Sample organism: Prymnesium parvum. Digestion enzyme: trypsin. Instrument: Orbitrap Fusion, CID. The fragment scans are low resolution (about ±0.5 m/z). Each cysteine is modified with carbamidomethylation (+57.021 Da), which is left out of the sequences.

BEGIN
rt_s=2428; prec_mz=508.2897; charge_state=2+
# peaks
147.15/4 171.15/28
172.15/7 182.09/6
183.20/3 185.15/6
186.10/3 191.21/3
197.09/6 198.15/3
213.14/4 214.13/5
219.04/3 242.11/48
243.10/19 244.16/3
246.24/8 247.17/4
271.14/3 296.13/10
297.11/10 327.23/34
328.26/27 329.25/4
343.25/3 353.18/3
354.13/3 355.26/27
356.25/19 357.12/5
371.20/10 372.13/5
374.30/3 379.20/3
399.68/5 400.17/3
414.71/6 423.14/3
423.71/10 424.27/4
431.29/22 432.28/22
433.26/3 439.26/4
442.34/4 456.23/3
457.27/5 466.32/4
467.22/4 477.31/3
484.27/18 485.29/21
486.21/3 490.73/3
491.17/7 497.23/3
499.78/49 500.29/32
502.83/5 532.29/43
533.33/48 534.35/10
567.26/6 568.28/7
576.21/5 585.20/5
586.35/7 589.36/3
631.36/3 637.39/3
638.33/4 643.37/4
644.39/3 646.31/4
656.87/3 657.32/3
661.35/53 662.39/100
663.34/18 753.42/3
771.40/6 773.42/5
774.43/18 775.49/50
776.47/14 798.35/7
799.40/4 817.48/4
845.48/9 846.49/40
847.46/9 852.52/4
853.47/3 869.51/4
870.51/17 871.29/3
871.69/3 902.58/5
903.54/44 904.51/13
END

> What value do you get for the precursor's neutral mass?
Neutral mass = 2 × (m/z − 1.00728) = 1014.565 Da.

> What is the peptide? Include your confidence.
IGALETGQVK
Estimated probability: 99%
Not ruled out: none in contention

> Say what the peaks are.
147.15 = y1 | 246.24 = y2 | 374.30 = y3 | 431.29 = y4 | 532.29 = y5 | 661.35 = y6 | 774.43 = y7 | 845.48 = y8 | 423.71 = y8²⁺ | 902.58 = y9 | 171.15 = b2 | 242.11 = b3 | 355.26 = b4 | 484.27 = b5 | 869.51 = b9 | 643.37 = y6-H2O | 466.32 = b5-H2O | 753.42 = b8-NH3 | 852.52 = b9-NH3 | 214.13 = a3 | 327.23 = a4 | 853.47 = b9-NH3 13C

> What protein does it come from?
Thioredoxin domain-containing protein (AB1Y20_000819, A0AB34K6I6), residues 98 to 107.